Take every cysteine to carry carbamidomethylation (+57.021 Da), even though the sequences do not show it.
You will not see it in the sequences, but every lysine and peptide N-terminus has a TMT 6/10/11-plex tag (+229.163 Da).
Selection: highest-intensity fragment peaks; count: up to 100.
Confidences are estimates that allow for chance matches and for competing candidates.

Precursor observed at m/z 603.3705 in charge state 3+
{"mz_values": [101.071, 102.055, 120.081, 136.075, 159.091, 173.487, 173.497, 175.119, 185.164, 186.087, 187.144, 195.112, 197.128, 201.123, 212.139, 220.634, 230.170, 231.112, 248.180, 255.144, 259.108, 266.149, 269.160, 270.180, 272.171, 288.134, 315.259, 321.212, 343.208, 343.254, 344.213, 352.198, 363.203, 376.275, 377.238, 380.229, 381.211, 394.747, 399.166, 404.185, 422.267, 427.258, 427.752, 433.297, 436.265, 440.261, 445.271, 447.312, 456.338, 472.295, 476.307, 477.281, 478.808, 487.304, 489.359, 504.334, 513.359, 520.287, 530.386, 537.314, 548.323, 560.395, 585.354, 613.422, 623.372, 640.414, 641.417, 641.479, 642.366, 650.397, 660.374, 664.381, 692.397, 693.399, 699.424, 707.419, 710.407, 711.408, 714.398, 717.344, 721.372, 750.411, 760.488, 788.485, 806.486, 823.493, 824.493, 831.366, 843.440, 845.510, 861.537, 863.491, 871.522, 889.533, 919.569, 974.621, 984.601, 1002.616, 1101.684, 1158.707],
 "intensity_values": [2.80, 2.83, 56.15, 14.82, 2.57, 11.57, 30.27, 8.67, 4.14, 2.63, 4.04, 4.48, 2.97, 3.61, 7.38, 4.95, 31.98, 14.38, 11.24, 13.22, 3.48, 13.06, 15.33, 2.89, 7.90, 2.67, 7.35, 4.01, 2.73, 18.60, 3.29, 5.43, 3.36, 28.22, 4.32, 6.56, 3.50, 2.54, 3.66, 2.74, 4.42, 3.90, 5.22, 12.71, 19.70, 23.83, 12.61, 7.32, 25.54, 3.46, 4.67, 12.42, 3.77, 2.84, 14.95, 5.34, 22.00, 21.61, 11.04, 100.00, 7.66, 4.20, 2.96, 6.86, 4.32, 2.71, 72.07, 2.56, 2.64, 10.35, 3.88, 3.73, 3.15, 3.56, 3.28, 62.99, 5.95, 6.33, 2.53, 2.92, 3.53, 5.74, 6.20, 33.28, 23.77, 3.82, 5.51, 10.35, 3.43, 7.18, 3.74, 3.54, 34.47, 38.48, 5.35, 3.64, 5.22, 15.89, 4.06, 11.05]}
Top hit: LLGQFTLVGIPPAPR (very high)
Share of listed intensity explained: 64% | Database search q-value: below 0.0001 | Residues whose order the peaks leave open: none
Explained peaks:
immonium Q 101.071
immonium F 120.081
y1 175.119
int GQ 186.087
int PP 195.112
y4(2+) 220.634
tag ion 230.170
y2-NH3 255.144
int PPA 266.149
y5(2+) 269.160
int LVG 270.180
y2 272.171
a1 315.259
y3 343.208
b1 343.254
int PPAP 363.203
y4 440.261
b2 456.338
b3 513.359
y5-NH3 520.287
y5 537.314
a4 613.422
b4 641.417
y6 650.397
y7 707.419
a5 760.488
b5 788.485
y8 806.486
a6 861.537
b6-H2O 871.522
b6 889.533
y9 919.569
a7 974.621
b7-H2O 984.601
b7 1002.616
b8 1101.684
b9 1158.707

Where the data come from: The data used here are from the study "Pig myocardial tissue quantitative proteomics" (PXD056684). organism=Sus scrofa domesticus. The sample: strain: Large White; material: myocardial tissue. The peptides result from digestion with trypsin. Mass spectrometer Orbitrap Fusion, fragmentation HCD.